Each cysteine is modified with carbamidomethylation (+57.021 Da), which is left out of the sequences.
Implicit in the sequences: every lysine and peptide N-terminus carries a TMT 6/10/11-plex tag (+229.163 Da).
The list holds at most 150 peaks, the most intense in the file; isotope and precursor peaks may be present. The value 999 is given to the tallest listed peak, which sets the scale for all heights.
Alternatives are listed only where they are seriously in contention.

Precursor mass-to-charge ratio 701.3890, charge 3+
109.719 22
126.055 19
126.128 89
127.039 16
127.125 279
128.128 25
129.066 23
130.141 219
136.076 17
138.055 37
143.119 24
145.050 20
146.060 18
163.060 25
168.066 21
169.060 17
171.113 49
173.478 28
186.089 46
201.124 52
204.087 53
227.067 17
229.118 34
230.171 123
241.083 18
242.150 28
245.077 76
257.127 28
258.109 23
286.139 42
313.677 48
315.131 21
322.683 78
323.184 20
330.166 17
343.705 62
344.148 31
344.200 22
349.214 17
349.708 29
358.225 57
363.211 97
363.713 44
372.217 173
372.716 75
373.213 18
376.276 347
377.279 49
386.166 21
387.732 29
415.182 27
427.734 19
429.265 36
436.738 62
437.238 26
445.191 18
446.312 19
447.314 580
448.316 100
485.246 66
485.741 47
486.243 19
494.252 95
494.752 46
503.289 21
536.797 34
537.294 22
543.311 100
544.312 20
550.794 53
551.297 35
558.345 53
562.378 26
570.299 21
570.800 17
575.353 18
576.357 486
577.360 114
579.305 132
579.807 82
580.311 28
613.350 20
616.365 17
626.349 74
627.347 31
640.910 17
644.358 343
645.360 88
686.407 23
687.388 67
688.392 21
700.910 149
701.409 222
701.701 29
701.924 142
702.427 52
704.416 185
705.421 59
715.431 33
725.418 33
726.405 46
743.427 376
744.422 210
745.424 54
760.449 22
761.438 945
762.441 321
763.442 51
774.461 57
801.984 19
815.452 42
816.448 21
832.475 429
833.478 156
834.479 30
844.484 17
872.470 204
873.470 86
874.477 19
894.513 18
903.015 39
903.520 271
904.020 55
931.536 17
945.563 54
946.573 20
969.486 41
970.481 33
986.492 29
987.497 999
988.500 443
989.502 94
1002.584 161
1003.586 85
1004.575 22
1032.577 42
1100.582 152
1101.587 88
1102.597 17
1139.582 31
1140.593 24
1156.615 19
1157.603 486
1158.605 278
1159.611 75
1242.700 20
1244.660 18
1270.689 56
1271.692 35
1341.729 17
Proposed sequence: QANTVEDIGLAGQEAK
Match probability: 99%
Formula: C84[13C]8H154N22[15N]2O31 | Calculated monoisotopic mass: 2101.1421 Da | Matched intensity: 77% | Bond coverage: 14 of 15 | Measured neutral mass: 2101.145 Da | Stretches of unproven order: Q1-A2
Explained peaks: 376.276 y1 +K | 447.314 y2 +A | 576.357 y3 +E | 704.416 y4 +Q | 761.438 y5 +G | 832.475 y6 +A | 945.563 y7 +L | 1002.584 y8 +G | 429.265 b2 +QA | 543.311 b3 +N | 644.358 b4 +T | 743.427 b5 +V | 872.470 b6 +E | 987.497 b7 +D | 1100.582 b8 +I | 1157.603 b9 +G | 1270.689 b10 +L | 1341.729 b11 +A | 558.345 y3-18 | 686.407 y4-18 | 687.388 y4-17 | 343.705 y4-18(2+) | 344.200 y4-17(2+) | 372.217 y5-18(2+) | 815.452 y6-17 | 626.349 b4-18 | 725.418 b5-18 | 726.405 b5-17 | 969.486 b7-18 | 1139.582 b9-18 | 616.365 a4 | 715.431 a5 | 1242.700 a10 | 129.066 internal AG | 143.119 internal IG-28 | 171.113 internal IG | 186.089 internal AN | 201.124 internal TV | 227.067 internal ED-18 | 229.118 internal VE | 242.150 internal GLA | 245.077 internal ED | 257.127 internal AGQ | 258.109 internal QE | 286.139 internal DIG | 315.131 internal GQE | 330.166 internal TVE | 344.148 internal VED | 386.166 internal AGQE | 415.182 internal EDIG | 445.191 internal TVED | 230.171 whole tag | 126.128 reporter | 127.125 reporter | 128.128 reporter | 130.141 reporter | 372.716 y5-18(2+)+i | 377.279 y1+i | 448.316 y2+i | 544.312 b3+i | 577.360 y3+i | 627.347 b4-18+i | 645.360 b4+i | 688.392 y4-17+i | 705.421 y4+i | 762.441 y5+i | 763.442 y5+2i | 833.478 y6+i | 834.479 y6+2i | 873.470 b6+i | 874.477 b6+2i | 946.573 y7+i | 970.481 b7-18+i | 988.500 b7+i | 989.502 b7+2i | 1003.586 y8+i | 1101.587 b8+i | 1102.597 b8+2i | 1140.593 b9-18+i | 1158.605 b9+i | 1159.611 b9+2i | 1271.692 b10+i

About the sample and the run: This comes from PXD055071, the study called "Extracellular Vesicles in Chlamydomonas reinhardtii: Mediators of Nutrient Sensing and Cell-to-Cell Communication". Sample species: Chlamydomonas reinhardtii. Sample details: material: extracellular vesicles from culture medium. The peptides result from digestion with trypsin. The instrument was Orbitrap Fusion, and the fragmentation method was HCD.